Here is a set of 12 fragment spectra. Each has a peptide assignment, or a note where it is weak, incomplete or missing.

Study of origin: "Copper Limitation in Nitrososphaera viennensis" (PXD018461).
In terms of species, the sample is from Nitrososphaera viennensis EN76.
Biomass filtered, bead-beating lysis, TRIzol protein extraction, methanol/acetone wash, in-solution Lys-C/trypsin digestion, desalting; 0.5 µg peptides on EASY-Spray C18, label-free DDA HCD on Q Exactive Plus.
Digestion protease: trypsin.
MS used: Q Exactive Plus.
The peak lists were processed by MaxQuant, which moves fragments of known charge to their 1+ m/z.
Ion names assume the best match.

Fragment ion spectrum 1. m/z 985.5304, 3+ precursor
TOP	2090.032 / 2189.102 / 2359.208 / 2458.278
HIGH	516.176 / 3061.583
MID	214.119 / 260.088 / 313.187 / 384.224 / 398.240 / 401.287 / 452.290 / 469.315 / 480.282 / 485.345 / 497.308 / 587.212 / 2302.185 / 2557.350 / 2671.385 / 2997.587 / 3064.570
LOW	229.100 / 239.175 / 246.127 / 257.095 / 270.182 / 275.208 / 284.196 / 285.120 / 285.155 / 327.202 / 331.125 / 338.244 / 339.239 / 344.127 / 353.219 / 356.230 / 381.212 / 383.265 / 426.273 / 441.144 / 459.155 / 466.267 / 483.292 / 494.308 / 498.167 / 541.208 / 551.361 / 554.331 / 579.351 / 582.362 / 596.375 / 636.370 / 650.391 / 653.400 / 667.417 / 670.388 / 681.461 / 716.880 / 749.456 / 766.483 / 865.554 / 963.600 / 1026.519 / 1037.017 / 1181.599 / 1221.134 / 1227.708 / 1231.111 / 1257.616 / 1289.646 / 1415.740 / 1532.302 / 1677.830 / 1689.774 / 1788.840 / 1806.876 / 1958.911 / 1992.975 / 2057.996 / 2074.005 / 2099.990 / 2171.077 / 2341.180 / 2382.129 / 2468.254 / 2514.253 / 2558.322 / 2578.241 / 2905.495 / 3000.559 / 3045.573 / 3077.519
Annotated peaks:
- y3 +IIR, 401.287
- y6 +PGD, 670.388
- y13²⁺, 716.880
- y15 +NM, 1677.830
- y16 +E, 1806.876
- y18 +SV, 1992.975
- y19 +P, 2090.032
- y20 +V, 2189.102
- y21 +I, 2302.185
- y22 +G, 2359.208
- y23 +V, 2458.278
- y24 +V, 2557.350
- y25 +N, 2671.385
- b3 +LAV, 284.196
- b4 +N, 398.240
- b5 +V, 497.308
- b6 +V, 596.375
- b7 +G, 653.400
- b8 +I, 766.483
- b9 +V, 865.554
- y13-NH3, 1415.740
- y20-H2O, 2171.077
- y22-H2O, 2341.180
- y23-NH3²⁺, 1221.134
- b4-NH3, 381.212
- b5-NH3, 480.282
- b6-NH3, 579.351
- b7-NH3, 636.370
- b8-NH3, 749.456
- a5, 469.315
- int. VN, 214.119
- int. MP, 229.100
- int. VGI, 270.182
- int. AVN, 285.155
- int. VNV, 313.187
- int. AVNV, 384.224
Peptide call: LAVNVVGIVPSVENMPSSTAYRPGDIIR (fairly high)
Modified residues: none | Molecular formula: C130H216N36O40S | Intensity explained: 71% | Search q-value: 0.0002 | Stretches of unproven order: L1-V3, S11-V12, N14-M15, P16-R22, P23-D25, I26-R28

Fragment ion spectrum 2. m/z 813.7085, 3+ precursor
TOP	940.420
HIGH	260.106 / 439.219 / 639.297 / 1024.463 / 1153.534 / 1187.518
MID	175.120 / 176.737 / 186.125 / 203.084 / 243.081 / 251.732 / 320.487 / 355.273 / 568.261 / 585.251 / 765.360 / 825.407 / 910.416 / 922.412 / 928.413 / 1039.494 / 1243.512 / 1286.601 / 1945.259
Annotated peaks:
- y3 +YEK, 439.219
- y4 +E, 568.261
- y5 +A, 639.297
- y7 +SV, 825.407
- y8 +D, 940.420
- y9 +V, 1039.494
- y10 +N, 1153.534
- y13²⁺ +NYV, 765.360
- b2 +MQ, 260.106
- b8, 910.416
- b9 +N, 1024.463
- b10 +Y, 1187.518
- b11 +V, 1286.601
- y8-H2O, 922.412
- b2-NH3, 243.081
- b10-H2O²⁺, 585.251
Peptide call: MQPDHSITNYVNVDSVAEYEK (high)
Modified residues: none | Molecular formula: C105H159N27O38S | Intensity explained: 79% | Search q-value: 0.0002 | Stretches of unproven order: M1-Q2, P3-T8, S15-V16, Y19-K21

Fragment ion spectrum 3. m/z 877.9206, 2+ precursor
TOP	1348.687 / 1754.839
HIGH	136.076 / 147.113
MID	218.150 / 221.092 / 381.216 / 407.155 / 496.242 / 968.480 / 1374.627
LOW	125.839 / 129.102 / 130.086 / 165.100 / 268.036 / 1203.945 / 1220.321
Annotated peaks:
- y1 +K, 147.113
- y2 +A, 218.150
- y3 +Y, 381.216
- y4 +D, 496.242
- y13, 1348.687
- b2 +YG, 221.092
- b4 +AD, 407.155
- b14, 1374.627
- y1-H2O, 129.102
- y1-NH3, 130.086
- precursor, 1754.839
- immonium Y, 136.076
Peptide call: YGADPSAVGRDAVDYAK (fairly high)
Modified residues: none | Molecular formula: C76H115N21O27 | Intensity explained: 90% | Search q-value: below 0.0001 | Stretches of unproven order: Y1-G2, A3-D4, P5-V13

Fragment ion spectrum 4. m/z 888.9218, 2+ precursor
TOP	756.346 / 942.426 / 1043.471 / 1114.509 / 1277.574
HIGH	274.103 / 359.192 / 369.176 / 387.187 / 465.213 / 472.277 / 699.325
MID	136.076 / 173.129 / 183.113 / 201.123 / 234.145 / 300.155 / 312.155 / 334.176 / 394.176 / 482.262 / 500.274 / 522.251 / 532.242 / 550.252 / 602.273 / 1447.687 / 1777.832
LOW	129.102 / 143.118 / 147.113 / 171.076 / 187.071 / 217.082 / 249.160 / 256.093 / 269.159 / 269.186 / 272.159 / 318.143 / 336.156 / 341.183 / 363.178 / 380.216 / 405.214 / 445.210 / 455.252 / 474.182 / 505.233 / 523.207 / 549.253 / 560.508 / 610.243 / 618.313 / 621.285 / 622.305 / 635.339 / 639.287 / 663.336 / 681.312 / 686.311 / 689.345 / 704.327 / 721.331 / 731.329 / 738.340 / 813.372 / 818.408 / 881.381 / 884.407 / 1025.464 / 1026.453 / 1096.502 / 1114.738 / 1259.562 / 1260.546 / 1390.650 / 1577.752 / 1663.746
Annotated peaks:
- y1 +K, 147.113
- y2 +S, 234.145
- y3 +C(cam), 394.176
- y4 +A, 465.213
- y5 +H, 602.273
- y6 +P, 699.325
- y7 +G, 756.346
- y8 +W, 942.426
- y9 +T, 1043.471
- y10 +A, 1114.509
- y11 +Y, 1277.574
- y11²⁺, 639.287
- y12 +L, 1390.650
- y13 +G, 1447.687
- y15 +SE, 1663.746
- b2 +IS, 201.123
- b4 +EG, 387.187
- b5 +L, 500.274
- b6 +Y, 663.336
- y1-H2O, 129.102
- y6-H2O, 681.312
- y7-H2O, 738.340
- y9-H2O, 1025.464
- y9-NH3, 1026.453
- y10-H2O, 1096.502
- y11-H2O, 1259.562
- y11-NH3, 1260.546
- b2-H2O, 183.113
- b3-H2O, 312.155
- b4-H2O, 369.176
- b5-H2O, 482.262
- a2, 173.129
- a4, 359.192
- a5, 472.277
- a6, 635.339
- int. EG, 187.071
- int. SE, 217.082
- int. SEG-H2O, 256.093
- int. SEG, 274.103
- int. EGL, 300.155
- int. YAT-H2O, 318.143
- int. GLY, 334.176
- int. YAT, 336.156
- int. GPHA, 363.178
- int. GLYA, 405.214
- immonium Y, 136.076
Peptide call: ISEGLYATWGPHAC(cam)SK (high)
Modified residues: carbamidomethylation on C14 | Molecular formula: C79H117N21O24S | Intensity explained: 89% | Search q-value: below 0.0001 | Stretches of unproven order: none

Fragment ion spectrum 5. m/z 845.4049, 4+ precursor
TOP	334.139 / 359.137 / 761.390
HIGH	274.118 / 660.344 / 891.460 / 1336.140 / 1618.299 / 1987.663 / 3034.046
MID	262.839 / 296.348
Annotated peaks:
- y6, 660.344
- y7 +T, 761.390
- y24²⁺, 1336.140
- b3 +AFD, 334.139
- int. DWG, 359.137
Peptide call: AFDWGMPPHSGWGLGYDRLMMVLTGSQNVR (low)

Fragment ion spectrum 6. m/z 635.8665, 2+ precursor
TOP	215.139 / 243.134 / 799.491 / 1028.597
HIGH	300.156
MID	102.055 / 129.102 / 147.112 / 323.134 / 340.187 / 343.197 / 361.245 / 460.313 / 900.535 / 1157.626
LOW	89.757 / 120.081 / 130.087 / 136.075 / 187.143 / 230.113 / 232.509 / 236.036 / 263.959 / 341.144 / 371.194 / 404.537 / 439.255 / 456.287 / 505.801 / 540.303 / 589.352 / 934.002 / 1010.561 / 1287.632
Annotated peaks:
- y1 +K, 147.112
- y3 +TL, 361.245
- y4 +V, 460.313
- y5 +E, 589.352
- y7 +PL, 799.491
- y8 +T, 900.535
- y10 +GA, 1028.597
- y11 +E, 1157.626
- b2 +IE, 243.134
- b3 +G, 300.156
- b4 +A, 371.194
- y1-H2O, 129.102
- y1-NH3, 130.087
- y10-H2O²⁺, 505.801
- a2, 215.139
- a4, 343.197
- int. GAT, 230.113
- int. PLE, 340.187
- int. PLEV, 439.255
- int. PLEVT, 540.303
- immonium E, 102.055
Peptide call: IEGATPLEVTLK (high)
Modified residues: none | Molecular formula: C57H99N13O19 | Intensity explained: 91% | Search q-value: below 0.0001 | Stretches of unproven order: P6-L7, T10-L11

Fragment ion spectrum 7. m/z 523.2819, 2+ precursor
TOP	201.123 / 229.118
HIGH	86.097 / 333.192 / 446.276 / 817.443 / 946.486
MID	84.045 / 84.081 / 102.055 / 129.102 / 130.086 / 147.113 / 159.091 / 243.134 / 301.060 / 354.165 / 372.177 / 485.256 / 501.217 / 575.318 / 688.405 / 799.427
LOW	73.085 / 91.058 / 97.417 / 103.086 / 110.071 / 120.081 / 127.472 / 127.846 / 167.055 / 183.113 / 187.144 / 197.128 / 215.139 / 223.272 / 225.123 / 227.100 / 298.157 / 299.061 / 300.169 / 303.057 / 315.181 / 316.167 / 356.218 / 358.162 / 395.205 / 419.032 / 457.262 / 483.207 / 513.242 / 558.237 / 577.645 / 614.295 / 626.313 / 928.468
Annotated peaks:
- y1 +K, 147.113
- y2 +W, 333.192
- y3 +L, 446.276
- y4 +E, 575.318
- y5 +L, 688.405
- y6 +E, 817.443
- y7 +E, 946.486
- b2 +VE, 229.118
- b3 +E, 358.162
- y1-H2O, 129.102
- y1-NH3, 130.086
- y2-H2O, 315.181
- y2-NH3, 316.167
- y6-H2O, 799.427
- y7-H2O, 928.468
- a2, 201.123
- int. EL-CO, 215.139
- int. EL-H2O, 225.123
- int. EL, 243.134
- int. LW, 300.169
- int. EEL-H2O, 354.165
- int. LEL, 356.218
- int. EEL, 372.177
- int. EELE, 501.217
- immonium E-H2O, 84.045
- immonium K-NH3, 84.081
- immonium L/I, 86.097
- immonium E, 102.055
- immonium W, 159.091
Peptide call: VEELELWK (high)
Modified residues: none | Molecular formula: C49H76N10O15 | Intensity explained: 88% | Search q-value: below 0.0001 | Stretches of unproven order: none

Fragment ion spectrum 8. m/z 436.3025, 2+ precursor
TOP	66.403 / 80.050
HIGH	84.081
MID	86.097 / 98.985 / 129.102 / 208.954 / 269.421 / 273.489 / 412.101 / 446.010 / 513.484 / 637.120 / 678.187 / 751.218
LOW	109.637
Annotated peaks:
- y1-H2O, 129.102
- immonium K-NH3, 84.081
- immonium L/I, 86.097
Peptide call: KVATVLLK (low)

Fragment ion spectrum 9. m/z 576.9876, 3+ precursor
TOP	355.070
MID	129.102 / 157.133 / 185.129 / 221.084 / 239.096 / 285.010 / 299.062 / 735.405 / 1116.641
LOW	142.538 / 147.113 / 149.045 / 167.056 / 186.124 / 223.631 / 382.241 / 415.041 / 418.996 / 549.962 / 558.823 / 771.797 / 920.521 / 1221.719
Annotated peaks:
- y1 +K, 147.113
- y7, 735.405
- y9 +GK, 920.521
- y11 +PV, 1116.641
- y11²⁺, 558.823
- b2 +LA, 185.129
- y1-H2O, 129.102
- a2, 157.133
Peptide call: LAEGLEPVGKPYVASAK (fairly high)
Modified residues: none | Molecular formula: C79H129N19O24 | Intensity explained: 32% | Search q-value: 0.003 | Stretches of unproven order: L1-A2, E3-E6, P7-V8, G9-K10, P11-A16

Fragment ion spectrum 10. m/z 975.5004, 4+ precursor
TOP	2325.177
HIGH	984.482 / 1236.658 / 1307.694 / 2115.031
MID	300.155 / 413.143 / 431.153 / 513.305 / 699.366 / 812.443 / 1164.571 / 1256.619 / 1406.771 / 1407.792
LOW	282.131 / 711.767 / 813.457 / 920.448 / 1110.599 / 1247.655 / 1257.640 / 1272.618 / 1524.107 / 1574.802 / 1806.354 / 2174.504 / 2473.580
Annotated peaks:
- y17²⁺, 920.448
- y19²⁺ +GA, 984.482
- y20 +F, 2115.031
- y22 +PL, 2325.177
- b5, 513.305
- b7 +GE, 699.366
- b8 +L, 812.443
- b15, 1574.802
- b24²⁺, 1236.658
- int. IGE, 300.155
Peptide call: GKDVIGELIQSTFDAPLFGALVTVRSEKGDDEGGSYK (low)

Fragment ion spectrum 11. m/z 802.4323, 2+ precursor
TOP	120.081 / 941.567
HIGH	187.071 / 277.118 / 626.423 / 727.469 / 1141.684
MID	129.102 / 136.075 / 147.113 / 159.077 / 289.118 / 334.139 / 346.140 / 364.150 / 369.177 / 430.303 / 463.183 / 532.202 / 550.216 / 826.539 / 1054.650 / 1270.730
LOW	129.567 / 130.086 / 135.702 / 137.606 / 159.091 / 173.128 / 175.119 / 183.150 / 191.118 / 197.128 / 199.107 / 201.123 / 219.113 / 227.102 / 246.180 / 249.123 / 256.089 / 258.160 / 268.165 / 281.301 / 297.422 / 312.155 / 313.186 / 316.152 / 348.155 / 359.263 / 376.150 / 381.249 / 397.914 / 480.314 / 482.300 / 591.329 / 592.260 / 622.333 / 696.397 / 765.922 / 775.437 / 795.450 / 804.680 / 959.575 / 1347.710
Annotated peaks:
- y1 +K, 147.113
- y2 +V, 246.180
- y3 +L, 359.263
- y4 +A, 430.303
- y6 +PV, 626.423
- y7 +T, 727.469
- y8 +V, 826.539
- y9 +D, 941.567
- y10 +I, 1054.650
- y11 +S, 1141.684
- y12 +E, 1270.730
- b2 +DA, 187.071
- b3 +F, 334.139
- b4 +E, 463.183
- b5 +S, 550.216
- y1-H2O, 129.102
- y1-NH3, 130.086
- b5-H2O, 532.202
- a2, 159.077
- int. SI-CO, 173.128
- int. AF-CO, 191.118
- int. PV, 197.128
- int. TP, 199.107
- int. SI, 201.123
- int. AF, 219.113
- int. FE-CO, 249.123
- int. PVA, 268.165
- int. FE, 277.118
- int. SID, 316.152
- int. FES-H2O, 346.140
- int. AFE, 348.155
- int. FES, 364.150
- int. PVAL, 381.249
- int. PVALV, 480.314
- immonium F, 120.081
Peptide call: DAFESIDVTPVALVK (high)
Modified residues: none | Molecular formula: C73H118N16O24 | Intensity explained: 86% | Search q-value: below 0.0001 | Stretches of unproven order: D1-A2, P10-V11

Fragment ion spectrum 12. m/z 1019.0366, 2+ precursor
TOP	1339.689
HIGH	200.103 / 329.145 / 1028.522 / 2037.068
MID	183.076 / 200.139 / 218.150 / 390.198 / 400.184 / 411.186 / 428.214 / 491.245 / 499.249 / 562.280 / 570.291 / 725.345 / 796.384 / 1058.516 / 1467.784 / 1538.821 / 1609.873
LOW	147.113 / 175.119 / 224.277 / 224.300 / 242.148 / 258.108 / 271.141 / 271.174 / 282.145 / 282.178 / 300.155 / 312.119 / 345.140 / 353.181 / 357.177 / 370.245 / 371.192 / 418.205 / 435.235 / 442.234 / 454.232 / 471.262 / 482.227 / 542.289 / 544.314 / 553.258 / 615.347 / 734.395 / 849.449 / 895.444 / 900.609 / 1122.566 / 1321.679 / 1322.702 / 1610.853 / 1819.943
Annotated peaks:
- y1 +K, 147.113
- y2 +A, 218.150
- y4 +GD, 390.198
- y5 +T, 491.245
- y6 +A, 562.280
- y7 +Y, 725.345
- y8 +A, 796.384
- y9 +V, 895.444
- y10 +Y, 1058.516
- y13 +PLA, 1339.689
- y14 +K, 1467.784
- y14²⁺, 734.395
- y15 +A, 1538.821
- b2 +AQ, 200.103
- b3 +E, 329.145
- b4 +V, 428.214
- b5 +A, 499.249
- b6 +A, 570.291
- y2-H2O, 200.139
- y13-H2O, 1321.679
- b2-NH3, 183.076
- b3-NH3, 312.119
- b4-NH3, 411.186
- b5-NH3, 482.227
- b6-NH3, 553.258
- a6, 542.289
- precursor, 2037.068
- int. VAA, 242.148
- int. QE, 258.108
- int. EVA-H2O, 282.145
- int. PLA, 282.178
- int. EVA, 300.155
- int. ATGD, 345.140
- int. QEV, 357.177
- int. VAAK, 370.245
- int. EVAA, 371.192
- int. PLAYV, 544.314
- int. PLAYVA, 615.347
Peptide call: AQEVAAKPLAYVAYATGDAK (high)
Modified residues: none | Molecular formula: C92H145N23O29 | Intensity explained: 86% | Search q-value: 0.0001 | Stretches of unproven order: A1-Q2, P8-A10, G17-D18